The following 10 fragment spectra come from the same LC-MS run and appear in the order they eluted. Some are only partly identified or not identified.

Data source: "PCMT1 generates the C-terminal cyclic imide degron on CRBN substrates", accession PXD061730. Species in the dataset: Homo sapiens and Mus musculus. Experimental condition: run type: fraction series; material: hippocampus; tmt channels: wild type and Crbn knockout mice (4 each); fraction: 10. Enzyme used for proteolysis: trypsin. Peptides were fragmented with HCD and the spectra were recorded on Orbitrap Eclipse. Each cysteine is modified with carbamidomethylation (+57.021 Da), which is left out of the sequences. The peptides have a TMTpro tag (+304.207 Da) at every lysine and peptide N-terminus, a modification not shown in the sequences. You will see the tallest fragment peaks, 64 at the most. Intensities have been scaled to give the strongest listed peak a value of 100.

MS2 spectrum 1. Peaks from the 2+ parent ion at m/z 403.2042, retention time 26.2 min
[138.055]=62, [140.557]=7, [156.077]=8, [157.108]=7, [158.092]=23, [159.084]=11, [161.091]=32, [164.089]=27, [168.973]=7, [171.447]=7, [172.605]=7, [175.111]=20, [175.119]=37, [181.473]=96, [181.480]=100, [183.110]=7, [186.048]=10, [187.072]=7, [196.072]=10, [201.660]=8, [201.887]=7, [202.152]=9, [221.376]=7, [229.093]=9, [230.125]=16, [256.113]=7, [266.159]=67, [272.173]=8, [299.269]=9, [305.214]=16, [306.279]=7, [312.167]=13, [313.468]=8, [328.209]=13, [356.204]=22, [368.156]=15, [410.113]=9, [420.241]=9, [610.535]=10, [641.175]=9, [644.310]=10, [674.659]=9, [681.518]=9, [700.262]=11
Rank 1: no peptide assigned
Observed mass: 804.394 Da

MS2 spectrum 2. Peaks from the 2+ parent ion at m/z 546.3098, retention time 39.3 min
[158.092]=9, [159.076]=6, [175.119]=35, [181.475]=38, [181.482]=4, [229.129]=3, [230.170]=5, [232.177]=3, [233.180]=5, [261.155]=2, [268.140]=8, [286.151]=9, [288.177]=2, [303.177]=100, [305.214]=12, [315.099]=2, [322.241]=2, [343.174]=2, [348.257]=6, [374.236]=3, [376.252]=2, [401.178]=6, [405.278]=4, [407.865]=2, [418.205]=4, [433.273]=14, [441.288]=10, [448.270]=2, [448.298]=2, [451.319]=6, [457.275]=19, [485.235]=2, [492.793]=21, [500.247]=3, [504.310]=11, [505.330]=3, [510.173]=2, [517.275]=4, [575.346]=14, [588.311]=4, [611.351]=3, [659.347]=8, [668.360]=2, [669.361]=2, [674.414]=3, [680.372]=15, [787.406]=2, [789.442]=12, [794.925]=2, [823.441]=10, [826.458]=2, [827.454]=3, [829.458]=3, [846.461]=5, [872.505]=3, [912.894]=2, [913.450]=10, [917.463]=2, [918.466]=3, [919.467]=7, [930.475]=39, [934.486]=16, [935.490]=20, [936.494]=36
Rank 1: GAALGDQR - 50%
Observed mass: 1090.605 Da
Explained peaks: 303.177 [y2] | 175.119 [y1] | 433.273 [b2] | 305.214 [intact tag] | 789.442 [b6] | 504.310 [b3] | 286.151 [y2-NH3] | 158.092 [y1-NH3] | 659.347 [y6] | 401.178 [y3-NH3] | 405.278 [a2] | 418.205 [y3] | 588.311 [y5] | 674.414 [b5]

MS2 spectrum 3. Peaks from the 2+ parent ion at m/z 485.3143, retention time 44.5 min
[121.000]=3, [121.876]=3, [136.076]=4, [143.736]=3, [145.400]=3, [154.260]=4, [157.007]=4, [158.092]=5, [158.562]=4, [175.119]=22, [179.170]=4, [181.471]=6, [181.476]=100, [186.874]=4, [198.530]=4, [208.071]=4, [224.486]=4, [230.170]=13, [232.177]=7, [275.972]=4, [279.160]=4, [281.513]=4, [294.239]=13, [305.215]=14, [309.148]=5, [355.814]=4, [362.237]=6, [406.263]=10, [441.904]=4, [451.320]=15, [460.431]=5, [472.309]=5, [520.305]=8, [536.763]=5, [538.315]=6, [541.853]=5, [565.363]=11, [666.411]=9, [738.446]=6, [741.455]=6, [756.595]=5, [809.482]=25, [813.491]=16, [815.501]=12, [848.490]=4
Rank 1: no confident match
Observed mass: 968.614 Da

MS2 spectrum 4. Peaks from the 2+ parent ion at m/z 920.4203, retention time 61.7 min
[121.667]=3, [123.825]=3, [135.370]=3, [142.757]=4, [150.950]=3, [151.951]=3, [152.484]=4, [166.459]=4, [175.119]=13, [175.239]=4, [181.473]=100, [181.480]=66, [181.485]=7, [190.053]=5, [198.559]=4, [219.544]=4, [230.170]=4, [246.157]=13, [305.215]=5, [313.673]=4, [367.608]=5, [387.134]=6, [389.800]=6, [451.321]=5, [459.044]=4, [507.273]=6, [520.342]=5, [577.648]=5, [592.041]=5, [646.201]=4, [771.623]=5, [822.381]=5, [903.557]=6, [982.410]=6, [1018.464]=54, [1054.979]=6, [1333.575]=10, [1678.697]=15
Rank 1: SDEADCPEVTGEAR - 80%
Observed mass: 1838.826 Da
Explained peaks: 1018.464 [y9] | 175.119 [y1] | 246.157 [y2] | 1333.575 [y12] | 507.273 [b2] | 982.410 [b6] | 387.134 [int(CPE)] | 305.215 [intact tag] | 822.381 [b5]

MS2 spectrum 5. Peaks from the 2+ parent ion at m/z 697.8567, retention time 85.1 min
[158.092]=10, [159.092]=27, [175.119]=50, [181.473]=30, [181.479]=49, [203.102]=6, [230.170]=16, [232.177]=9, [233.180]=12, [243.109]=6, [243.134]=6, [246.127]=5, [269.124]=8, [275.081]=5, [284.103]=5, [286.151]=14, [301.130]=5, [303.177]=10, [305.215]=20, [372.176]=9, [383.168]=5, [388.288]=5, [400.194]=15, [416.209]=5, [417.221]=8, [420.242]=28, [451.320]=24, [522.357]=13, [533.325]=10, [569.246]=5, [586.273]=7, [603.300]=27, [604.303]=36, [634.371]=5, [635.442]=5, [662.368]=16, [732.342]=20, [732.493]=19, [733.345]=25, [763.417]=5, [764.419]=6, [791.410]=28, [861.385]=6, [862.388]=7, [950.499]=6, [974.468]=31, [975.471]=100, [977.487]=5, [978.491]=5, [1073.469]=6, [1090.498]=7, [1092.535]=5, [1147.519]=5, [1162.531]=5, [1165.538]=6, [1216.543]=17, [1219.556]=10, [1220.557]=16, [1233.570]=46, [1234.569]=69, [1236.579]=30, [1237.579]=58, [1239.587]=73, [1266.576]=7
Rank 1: not identified
Observed mass: 1393.699 Da
Several fragments fit a peptide of similar m/z: DLEEWNQR [z=2] - 175.119 [y1] | 303.177 [y2] | 417.221 [y3] | 533.325 [b2] | 603.300 [y4] | 662.368 [b3] | 732.342 [y5] | 791.410 [b4] | 861.385 [y6] | 974.468 [y7] | 977.487 [b5]

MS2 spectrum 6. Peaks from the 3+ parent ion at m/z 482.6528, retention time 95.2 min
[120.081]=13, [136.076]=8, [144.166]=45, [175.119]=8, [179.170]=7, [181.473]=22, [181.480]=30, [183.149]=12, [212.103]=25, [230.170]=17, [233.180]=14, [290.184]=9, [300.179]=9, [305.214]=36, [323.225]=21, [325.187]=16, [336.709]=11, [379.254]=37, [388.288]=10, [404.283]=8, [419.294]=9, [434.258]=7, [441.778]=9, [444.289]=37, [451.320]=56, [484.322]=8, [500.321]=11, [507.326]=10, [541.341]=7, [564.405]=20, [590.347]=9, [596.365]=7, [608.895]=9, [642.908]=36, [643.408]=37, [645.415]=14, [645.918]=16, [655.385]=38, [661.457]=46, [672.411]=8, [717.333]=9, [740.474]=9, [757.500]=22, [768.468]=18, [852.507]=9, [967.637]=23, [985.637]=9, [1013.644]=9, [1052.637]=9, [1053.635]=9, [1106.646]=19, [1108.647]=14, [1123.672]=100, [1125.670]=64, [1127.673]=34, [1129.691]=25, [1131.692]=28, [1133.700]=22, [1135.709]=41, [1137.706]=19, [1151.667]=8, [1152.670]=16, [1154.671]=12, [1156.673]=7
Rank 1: RPNLPLK - 80%
Observed mass: 1444.937 Da
Explained peaks: 451.320 [y1] | 661.457 [y3] | 655.385 [b3-NH3] | 305.214 [intact tag] | 564.405 [y2] | 768.468 [b4-NH3] | 325.187 [int(PNL)] | 336.709 [b3++] | 441.778 [b5++] | 985.637 [y6] | 672.411 [b3] | 541.341 [b2-NH3]

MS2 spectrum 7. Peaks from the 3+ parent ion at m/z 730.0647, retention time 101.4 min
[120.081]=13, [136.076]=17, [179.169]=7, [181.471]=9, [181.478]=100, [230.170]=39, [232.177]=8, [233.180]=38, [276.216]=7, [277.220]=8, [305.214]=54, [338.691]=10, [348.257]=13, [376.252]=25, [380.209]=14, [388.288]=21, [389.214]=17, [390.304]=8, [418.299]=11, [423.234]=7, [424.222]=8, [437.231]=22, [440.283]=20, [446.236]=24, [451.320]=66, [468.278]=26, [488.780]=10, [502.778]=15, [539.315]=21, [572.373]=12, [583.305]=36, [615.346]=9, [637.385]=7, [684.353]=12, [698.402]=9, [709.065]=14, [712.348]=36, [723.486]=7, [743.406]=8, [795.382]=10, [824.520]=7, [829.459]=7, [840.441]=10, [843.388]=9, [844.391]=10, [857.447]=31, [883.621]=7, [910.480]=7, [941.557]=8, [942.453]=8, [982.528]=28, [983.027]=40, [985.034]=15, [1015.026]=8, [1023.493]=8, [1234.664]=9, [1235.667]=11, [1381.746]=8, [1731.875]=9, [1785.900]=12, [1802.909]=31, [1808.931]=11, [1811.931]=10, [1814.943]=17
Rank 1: YDEMVESM(+15.99)KK - 90%
Observed mass: 2187.172 Da
Explained peaks: 451.320 [y1] | 305.214 [intact tag] | 583.305 [b2] | 712.348 [b3] | 468.278 [b1] | 440.283 [a1] | 136.076 [immonium Y] | 684.353 [a3] | 843.388 [b4] | 942.453 [b5] | 883.621 [y2]

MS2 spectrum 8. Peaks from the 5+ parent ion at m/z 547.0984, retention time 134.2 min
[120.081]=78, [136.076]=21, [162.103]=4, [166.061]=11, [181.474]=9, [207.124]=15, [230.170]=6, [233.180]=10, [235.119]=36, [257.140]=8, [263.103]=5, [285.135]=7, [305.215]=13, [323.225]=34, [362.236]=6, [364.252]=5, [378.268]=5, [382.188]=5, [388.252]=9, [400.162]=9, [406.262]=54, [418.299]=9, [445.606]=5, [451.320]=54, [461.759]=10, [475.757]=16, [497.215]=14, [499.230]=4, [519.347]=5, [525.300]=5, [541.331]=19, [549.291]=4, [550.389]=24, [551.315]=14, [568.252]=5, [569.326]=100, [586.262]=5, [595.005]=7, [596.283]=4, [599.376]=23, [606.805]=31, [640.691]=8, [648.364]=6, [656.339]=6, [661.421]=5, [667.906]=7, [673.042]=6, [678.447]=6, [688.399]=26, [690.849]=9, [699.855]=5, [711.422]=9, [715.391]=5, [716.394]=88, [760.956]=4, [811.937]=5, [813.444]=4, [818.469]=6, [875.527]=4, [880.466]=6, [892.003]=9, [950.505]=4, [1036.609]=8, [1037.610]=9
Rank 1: none found
Observed mass: 2730.456 Da

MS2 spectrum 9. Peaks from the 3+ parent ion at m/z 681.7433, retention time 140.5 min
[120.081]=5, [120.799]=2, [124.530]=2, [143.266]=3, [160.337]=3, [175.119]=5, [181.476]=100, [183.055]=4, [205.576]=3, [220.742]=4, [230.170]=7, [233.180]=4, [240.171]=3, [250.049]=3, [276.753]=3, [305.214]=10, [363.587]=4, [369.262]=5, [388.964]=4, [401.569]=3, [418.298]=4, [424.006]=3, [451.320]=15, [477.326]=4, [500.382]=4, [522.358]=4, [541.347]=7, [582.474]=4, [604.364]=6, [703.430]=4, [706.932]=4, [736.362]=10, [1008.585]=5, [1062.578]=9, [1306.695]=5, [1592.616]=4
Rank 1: unidentified
Observed mass: 2042.208 Da

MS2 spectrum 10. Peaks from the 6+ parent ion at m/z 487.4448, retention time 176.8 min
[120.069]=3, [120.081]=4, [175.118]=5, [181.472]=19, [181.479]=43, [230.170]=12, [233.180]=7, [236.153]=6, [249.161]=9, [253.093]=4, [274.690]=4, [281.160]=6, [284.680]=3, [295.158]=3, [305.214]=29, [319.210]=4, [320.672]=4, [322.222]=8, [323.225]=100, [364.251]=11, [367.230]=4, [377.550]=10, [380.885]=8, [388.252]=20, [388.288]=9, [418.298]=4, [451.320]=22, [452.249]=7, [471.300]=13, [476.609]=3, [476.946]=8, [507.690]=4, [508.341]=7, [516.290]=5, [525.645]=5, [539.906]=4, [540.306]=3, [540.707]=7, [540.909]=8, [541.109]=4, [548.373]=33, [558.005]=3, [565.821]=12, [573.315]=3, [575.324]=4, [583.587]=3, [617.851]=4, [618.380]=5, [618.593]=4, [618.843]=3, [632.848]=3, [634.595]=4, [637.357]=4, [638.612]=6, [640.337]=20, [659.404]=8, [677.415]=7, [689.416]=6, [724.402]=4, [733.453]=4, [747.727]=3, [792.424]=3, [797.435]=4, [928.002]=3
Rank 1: unidentified
Observed mass: 2918.625 Da